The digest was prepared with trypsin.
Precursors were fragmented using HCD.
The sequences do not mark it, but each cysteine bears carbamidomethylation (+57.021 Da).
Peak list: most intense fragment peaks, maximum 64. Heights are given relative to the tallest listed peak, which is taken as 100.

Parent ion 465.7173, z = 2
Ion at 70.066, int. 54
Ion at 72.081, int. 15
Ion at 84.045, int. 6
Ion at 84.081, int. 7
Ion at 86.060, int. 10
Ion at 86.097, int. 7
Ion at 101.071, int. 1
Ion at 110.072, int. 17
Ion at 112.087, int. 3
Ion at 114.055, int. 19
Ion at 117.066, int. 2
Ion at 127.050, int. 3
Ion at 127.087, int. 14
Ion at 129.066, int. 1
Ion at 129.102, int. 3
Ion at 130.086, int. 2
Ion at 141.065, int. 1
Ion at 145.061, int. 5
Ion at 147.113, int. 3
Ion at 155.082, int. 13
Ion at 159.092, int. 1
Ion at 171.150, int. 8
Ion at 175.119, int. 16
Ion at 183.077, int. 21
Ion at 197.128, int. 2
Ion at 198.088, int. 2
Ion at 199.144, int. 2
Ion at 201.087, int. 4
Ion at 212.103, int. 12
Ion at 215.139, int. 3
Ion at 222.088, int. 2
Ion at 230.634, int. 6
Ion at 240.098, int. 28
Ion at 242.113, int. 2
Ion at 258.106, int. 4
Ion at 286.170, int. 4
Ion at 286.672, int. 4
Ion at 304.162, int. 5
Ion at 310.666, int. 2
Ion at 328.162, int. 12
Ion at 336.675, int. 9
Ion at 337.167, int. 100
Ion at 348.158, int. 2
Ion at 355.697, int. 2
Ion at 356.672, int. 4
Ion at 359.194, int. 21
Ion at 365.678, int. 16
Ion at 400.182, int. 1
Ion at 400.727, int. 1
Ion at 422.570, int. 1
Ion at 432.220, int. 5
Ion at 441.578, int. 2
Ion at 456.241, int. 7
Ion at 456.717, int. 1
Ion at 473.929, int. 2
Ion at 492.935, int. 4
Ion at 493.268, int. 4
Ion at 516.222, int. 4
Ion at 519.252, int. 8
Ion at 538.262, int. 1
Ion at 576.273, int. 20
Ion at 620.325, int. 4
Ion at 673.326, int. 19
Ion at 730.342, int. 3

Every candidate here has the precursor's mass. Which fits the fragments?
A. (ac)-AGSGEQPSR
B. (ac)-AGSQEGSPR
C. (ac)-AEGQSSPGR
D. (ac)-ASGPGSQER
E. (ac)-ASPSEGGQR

Answer: D
Per candidate, the matched b and y ions number 5 for A, 5 for B, 2 for C, 12 for D and 5 for E.

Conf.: near certain, 99%
Fragment matches: P immonium (70.066); E-H2O immonium (84.045); a1 (86.060); Q immonium (101.071); R-NH3 immonium (112.087); b1 (114.055); int. SG-CO (117.066); int. SG-H2O (127.050); int. GP-CO (127.087); int. SG (145.061); int. GP (155.082); y1 (175.119); b2-H2O (183.077); b2 (201.087); int. GPG (212.103); b3-H2O (240.098); int. SGP (242.113); b3 (258.106); y2 (304.162); y6-H2O^2+ (328.162); y6^2+ (337.167); y7-H2O^2+ (356.672); y7^2+ (365.678); y3 (432.220); precursor-H2O^2+ (456.717); y4 (519.252); y5 (576.273); y6 (673.326); y7 (730.342)